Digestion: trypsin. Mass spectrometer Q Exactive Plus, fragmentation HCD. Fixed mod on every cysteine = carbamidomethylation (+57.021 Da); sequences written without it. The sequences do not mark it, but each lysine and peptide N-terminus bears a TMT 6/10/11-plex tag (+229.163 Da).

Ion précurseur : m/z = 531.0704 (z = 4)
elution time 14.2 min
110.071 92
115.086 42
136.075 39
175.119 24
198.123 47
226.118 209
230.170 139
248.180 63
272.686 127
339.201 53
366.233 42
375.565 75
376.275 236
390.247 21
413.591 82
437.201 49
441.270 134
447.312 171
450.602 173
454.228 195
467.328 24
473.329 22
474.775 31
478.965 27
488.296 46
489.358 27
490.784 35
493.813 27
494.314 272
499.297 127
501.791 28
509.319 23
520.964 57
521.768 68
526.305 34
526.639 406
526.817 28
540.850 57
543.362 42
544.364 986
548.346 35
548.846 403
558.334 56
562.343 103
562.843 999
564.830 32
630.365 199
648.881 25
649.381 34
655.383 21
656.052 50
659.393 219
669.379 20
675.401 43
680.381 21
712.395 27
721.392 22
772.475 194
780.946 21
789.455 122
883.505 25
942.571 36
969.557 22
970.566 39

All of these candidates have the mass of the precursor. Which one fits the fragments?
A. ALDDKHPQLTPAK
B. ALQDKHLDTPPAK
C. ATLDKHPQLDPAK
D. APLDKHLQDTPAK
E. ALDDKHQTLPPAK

(C)
Looking at matched b and y ions, we get 6 for A, 7 for B, 16 for C, 7 for D and 6 for E.

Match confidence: 99%
Interpreted peaks: 376.275 y1, 447.312 y2, 544.364 y3, 272.686 y3 2+, 659.393 y4, 772.475 y5, 499.297 y7 2+, 630.365 b4, 494.314 b5 2+, 562.843 b6 2+, 375.565 b6 3+, 675.401 b8 2+, 450.602 b8 3+, 488.296 b9 3+, 789.455 b10 2+, 526.639 b10 3+, 883.505 y6-NH3, 490.784 y7-NH3 2+, 780.946 b10-NH3 2+, 526.817 precursor-NH3 4+, 198.123 int(PQ-CO), 226.118 int(PQ), 339.201 int(PQL), 454.228 int(PQLD), 110.071 imm. H, 230.170 tag ion